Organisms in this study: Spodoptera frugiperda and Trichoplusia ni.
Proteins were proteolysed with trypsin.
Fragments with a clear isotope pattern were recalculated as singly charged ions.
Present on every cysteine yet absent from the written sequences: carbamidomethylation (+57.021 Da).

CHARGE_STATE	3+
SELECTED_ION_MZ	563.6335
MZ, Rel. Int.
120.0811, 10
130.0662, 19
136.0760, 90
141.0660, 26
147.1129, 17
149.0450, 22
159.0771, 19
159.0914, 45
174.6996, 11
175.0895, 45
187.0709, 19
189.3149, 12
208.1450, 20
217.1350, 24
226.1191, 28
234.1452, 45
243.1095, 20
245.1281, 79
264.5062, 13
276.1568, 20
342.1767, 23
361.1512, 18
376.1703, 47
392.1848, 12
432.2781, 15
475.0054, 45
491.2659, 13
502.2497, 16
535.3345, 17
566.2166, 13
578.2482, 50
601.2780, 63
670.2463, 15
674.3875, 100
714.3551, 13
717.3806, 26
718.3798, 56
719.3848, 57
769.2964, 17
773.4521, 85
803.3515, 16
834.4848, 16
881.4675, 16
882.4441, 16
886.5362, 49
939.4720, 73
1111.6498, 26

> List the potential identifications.
MAPFMPQIVNQVVSK
Conf.: 99%
Runners-up: none close

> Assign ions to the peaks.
{"674.3875": "y6", "773.4521": "y7", "601.2780": "int(PFMPQ)", "578.2482": "b5", "886.5362": "y8", "376.1703": "int(PFM)", "234.1452": "y2", "175.0895": "a2", "1111.6498": "y10", "342.1767": "int(VNQ)", "147.1129": "y1", "803.3515": "b7", "432.2781": "y4", "120.0811": "imm(F)"}

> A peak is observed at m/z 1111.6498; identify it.
m/z 1111.6498 corresponds to y10, i.e. the last 10 residues (PQIVNQVVSK), charge 1+.

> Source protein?
Uncharacterized protein LOC113505205 (LOC113505205, A0A7E5WS51, Trichoplusia ni), residues 280 to 294.

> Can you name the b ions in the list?
b5 and b7.

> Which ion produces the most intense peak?
Peak m/z 674.3875 -> y6: the last 6 residues (NQVVSK), charge 1+.